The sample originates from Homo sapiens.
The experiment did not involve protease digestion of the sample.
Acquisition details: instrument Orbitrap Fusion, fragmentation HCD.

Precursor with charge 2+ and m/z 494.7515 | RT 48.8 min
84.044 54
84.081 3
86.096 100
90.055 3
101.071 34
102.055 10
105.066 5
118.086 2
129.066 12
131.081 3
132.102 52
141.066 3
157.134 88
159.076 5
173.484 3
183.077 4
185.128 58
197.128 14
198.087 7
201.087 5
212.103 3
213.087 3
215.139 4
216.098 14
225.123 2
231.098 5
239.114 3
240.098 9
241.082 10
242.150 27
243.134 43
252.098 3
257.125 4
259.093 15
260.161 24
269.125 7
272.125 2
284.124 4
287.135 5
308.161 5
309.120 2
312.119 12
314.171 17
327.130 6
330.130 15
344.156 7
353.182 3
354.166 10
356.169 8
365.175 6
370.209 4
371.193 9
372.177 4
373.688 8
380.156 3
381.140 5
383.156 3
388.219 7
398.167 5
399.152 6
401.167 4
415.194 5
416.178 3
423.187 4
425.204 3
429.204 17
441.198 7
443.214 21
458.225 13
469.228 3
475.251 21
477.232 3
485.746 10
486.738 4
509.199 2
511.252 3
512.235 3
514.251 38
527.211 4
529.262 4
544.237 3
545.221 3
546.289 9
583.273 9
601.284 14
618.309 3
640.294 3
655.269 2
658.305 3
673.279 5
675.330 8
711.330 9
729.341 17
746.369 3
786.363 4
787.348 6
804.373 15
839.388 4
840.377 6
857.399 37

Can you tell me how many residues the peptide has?
The peptide is 9 residues long.

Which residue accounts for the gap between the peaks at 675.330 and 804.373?
The difference is 129.043, which corresponds to glutamate (E), residue mass 129.043.

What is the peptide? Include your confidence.
ALEEASQQL (confidence 99%)

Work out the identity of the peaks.
132.102	y1
260.161	y2
388.219	y3
475.251	y4
546.289	y5
675.330	y6
804.373	y7
185.128	b2
314.171	b3
443.214	b4
514.251	b5
601.284	b6
729.341	b7
857.399	b8
242.150	y2-18
243.134	y2-17
370.209	y3-18
371.193	y3-17
458.225	y4-17
529.262	y5-17
658.305	y6-17
786.363	y7-18
787.348	y7-17
425.204	b4-18
583.273	b6-18
711.330	b7-18
839.388	b8-18
840.377	b8-17
157.134	a2
485.746	precursor-18^2
131.081	int(AS-28)
141.066	int(AS-18)
159.076	int(AS)
183.077	int(EA-18)
198.087	int(SQ-18)
201.087	int(EA)
216.098	int(SQ)
231.098	int(EE-28)
241.082	int(EE-18)
257.125	int(QQ)
259.093	int(EE)
269.125	int(ASQ-18)
287.135	int(ASQ)
312.119	int(EEA-18)
330.130	int(EEA)
344.156	int(SQQ)
354.166	int(LEE-18)
372.177	int(LEE)
415.194	int(ASQQ)
416.178	int(EASQ)
84.044	Imm-E-18
86.096	Imm-L/I
101.071	Imm-Q
102.055	Imm-E

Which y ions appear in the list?
y1, y2, y3, y4, y5, y6 and y7.